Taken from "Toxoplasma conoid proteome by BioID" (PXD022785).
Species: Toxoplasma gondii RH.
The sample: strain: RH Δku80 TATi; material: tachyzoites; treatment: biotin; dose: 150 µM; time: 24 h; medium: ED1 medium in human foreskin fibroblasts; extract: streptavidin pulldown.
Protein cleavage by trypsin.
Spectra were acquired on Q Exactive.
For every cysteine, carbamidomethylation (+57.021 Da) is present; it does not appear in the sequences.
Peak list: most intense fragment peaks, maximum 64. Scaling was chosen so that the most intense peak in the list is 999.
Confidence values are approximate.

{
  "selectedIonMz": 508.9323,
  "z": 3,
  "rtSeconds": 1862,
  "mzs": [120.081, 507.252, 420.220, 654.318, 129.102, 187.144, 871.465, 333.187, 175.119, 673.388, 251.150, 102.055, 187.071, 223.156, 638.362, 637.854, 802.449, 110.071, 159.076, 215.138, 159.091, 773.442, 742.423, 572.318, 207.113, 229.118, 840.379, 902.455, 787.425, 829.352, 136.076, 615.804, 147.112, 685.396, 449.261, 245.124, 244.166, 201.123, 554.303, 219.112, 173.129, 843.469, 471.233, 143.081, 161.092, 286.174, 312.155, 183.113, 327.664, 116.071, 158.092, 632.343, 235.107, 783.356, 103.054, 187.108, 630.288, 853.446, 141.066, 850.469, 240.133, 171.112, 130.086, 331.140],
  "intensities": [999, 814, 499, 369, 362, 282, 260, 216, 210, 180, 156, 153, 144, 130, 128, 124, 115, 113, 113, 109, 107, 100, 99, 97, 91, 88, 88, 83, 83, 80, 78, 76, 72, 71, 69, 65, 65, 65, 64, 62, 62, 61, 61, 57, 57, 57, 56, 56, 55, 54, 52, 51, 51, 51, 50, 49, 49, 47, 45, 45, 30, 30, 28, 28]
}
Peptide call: KIWGSLGEFSSGTR
How sure: high, 99%
Mods: none | Theoretical neutral mass: 1523.7732 Da | Matched intensity: 61% | Cleavages seen: 8 of 13 | Neutral mass: 1523.775 Da
Annotated peaks: 102.055 is imm E, 120.081 is imm F, 141.066 is int. GT-H2O, 158.092 is y1-NH3, 159.076 is int. GT, 159.091 is imm W, 171.112 is int. LG, 173.129 is int. SL-CO, 175.119 is y1, 183.113 is int. SL-H2O, 187.071 is int. GE, 201.123 is int. SL, 207.113 is int. FS-CO, 235.107 is int. FS, 245.124 is y5-H2O^2, 327.664 is y6^2, 331.140 is int. WGS, 333.187 is y3, 420.220 is y4, 507.252 is y5, 554.303 is b5-H2O, 572.318 is b5, 654.318 is y6, 685.396 is b6, 742.423 is b7, 783.356 is y7, 840.379 is y8, 843.469 is a8, 871.465 is b8